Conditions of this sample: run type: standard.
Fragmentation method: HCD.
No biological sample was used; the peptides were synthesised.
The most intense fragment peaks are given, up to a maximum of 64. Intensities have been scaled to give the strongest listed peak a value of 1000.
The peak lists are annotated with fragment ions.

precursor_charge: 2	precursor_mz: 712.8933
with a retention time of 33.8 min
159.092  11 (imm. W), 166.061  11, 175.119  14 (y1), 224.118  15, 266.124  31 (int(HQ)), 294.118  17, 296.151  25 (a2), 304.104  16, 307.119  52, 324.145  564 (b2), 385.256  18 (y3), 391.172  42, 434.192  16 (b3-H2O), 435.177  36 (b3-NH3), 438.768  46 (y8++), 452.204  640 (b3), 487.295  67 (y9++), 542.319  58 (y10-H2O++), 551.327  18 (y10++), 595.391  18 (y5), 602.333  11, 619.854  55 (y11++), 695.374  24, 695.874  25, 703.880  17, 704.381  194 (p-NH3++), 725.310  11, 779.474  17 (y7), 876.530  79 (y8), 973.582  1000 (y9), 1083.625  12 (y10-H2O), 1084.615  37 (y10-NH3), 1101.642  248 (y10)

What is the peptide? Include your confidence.
1) WHQPPPSPLPLR, very strong, 99%

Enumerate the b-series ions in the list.
b2 and b3.